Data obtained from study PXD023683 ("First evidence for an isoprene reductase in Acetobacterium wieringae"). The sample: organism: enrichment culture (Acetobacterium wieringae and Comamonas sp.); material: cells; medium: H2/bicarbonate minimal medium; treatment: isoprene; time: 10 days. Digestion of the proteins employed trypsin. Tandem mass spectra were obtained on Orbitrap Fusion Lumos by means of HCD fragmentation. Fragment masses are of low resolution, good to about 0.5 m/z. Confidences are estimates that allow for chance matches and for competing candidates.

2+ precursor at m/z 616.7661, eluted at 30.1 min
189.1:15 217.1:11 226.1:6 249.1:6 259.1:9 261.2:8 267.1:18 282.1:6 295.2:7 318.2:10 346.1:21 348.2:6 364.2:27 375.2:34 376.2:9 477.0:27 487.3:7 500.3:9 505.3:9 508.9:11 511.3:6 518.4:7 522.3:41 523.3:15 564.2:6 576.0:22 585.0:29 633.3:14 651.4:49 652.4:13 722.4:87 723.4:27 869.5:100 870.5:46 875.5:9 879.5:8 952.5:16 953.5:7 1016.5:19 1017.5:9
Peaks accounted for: 869.5 is y8 | 722.4 is y7 | 651.4 is y6 | 870.5 is y8+i | 522.3 is y5 | 375.2 is y4 | 723.4 is y7+i | 364.2 is b3 | 346.1 is b3-H2O | 1016.5 is y9 | 523.3 is y5+i | 189.1 is a2 | 633.3 is y6-H2O | 652.4 is y6+i | 508.9 is y9^2 | 217.1 is b2 | 318.2 is y3 | 376.2 is y4+i | 505.3 is y5-NH3 | 1017.5 is y9+i | 261.2 is y2 | 511.3 is b4 | 564.2 is b5-H2O
Match: DTM[+15.9949]FAEFGGNK
Estimated probability: 99%
Calculated monoisotopic mass: 1231.5179 Da | Precursor mass error: -0.2 ppm | Share of listed intensity explained: 75% | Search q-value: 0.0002 | Observed mass: 1231.518 Da | Order taken from the database: D1-T2, N10-K11